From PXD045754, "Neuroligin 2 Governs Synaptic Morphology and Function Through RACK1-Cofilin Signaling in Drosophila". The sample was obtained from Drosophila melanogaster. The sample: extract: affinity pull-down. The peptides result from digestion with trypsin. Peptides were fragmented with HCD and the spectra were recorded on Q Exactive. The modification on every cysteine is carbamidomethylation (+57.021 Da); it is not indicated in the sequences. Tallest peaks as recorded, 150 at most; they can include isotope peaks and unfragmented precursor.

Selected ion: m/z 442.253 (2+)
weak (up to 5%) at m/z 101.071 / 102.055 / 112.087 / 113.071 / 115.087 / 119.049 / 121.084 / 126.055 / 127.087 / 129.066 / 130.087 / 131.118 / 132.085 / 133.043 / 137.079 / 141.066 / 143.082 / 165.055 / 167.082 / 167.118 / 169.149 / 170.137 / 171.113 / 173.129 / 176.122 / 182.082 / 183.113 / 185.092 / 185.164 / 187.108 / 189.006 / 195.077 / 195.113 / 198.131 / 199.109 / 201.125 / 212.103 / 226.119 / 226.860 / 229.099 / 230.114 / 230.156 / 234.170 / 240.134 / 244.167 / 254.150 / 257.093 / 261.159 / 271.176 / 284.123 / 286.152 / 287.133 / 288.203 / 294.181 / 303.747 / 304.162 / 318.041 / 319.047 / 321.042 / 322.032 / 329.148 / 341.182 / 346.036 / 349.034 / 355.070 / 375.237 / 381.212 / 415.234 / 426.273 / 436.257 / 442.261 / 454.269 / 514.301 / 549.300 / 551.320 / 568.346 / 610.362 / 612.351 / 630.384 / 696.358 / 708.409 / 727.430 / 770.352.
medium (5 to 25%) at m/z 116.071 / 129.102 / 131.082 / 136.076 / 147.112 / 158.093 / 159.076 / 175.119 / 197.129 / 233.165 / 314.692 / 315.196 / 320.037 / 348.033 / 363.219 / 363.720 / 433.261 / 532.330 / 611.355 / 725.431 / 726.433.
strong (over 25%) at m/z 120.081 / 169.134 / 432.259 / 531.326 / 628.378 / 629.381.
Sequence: ASPPVGSLR
Confidence: high
Formula: C38H66N12O12; Monoisotopic mass: 882.4923 Da; Bonds covered: 7 of 8; From protein: Neuroligin (Nlg2, Q6NR70); Residues: 212-220; Neutral mass: 882.491 Da
Ion assignments: {"112.087": "imm R-NH3", "131.082": "a2", "132.085": "a2 iso1", "141.066": "b2-H2O", "158.093": "y1-NH3", "159.076": "b2", "167.082": "internal-SP-H2O", "167.118": "internal-PP-CO", "169.134": "internal-PV-CO", "170.137": "internal-PV-CO iso1", "173.129": "internal-SL-CO", "175.119": "y1", "176.122": "y1 iso1", "183.113": "internal-SL-H2O", "185.092": "internal-SP", "195.113": "internal-PP", "197.129": "internal-PV", "198.131": "internal-PV iso1", "201.125": "internal-SL", "254.150": "internal-PVG", "271.176": "y2-NH3", "288.203": "y2", "294.181": "internal-PPV", "314.692": "y6^2+", "315.196": "y6^2+ iso1", "341.182": "internal-PVGS", "363.219": "y7^2+", "363.720": "y7^2+ iso1", "375.237": "y3", "381.212": "internal-SPPV", "415.234": "y4-NH3", "432.259": "y4", "433.261": "y4 iso1", "454.269": "internal-PVGSL", "514.301": "y5-NH3", "531.326": "y5", "532.330": "y5 iso1", "551.320": "internal-PPVGSL", "610.362": "y6-H2O", "611.355": "y6-NH3", "628.378": "y6", "629.381": "y6 iso1", "630.384": "y6 iso2", "708.409": "y7-NH3", "725.431": "y7", "726.433": "y7 iso1", "727.430": "y7 iso2"}